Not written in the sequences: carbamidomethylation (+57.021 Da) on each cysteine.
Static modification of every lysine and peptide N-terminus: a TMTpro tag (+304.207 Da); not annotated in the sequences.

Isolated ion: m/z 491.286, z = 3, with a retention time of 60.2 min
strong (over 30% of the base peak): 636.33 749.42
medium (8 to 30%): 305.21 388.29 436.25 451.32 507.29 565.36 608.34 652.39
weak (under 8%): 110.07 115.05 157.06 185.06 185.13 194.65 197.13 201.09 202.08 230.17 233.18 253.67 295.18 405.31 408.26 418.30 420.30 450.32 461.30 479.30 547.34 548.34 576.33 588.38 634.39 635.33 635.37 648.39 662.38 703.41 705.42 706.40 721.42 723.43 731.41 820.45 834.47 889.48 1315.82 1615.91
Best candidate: MAELASNK
Est. probability: 99%
Other possibilities: none
Monoisotopic mass: 1470.8361 Da
Bond coverage: 7 of 7
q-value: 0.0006
Protein: Spectrin beta chain (Sptbn1, A6JQC5)
Protein's organism: Rattus norvegicus
Measured neutral mass: 1470.836 Da
Order taken from the database: none
Labelled peaks:
* 451.32 = y1
* 565.36 = y2
* 652.39 = y3
* 723.43 = y4
* 436.25 = b1
* 507.29 = b2
* 636.33 = b3
* 749.42 = b4
* 820.45 = b5
* 548.34 = y2-NH3
* 634.39 = y3-H2O
* 635.37 = y3-NH3
* 705.42 = y4-H2O
* 706.40 = y4-NH3
* 731.41 = b4-H2O
* 889.48 = b6-H2O
* 408.26 = a1
* 479.30 = a2
* 608.34 = a3
* 721.42 = a4
* 185.13 = LA internal
* 201.09 = AE internal
* 202.08 = SN internal
* 305.21 = tag ion

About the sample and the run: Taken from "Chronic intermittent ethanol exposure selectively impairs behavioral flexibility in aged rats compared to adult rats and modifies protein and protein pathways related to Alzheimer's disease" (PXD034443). The specimen is from Rattus norvegicus. Sample details: material: hippocampus; time: young adult (8 weeks old at start); tmt mix: ethanol gavage and water gavage rats; fraction: 7. The peptides result from digestion with trypsin. MS instrument: Q Exactive HF.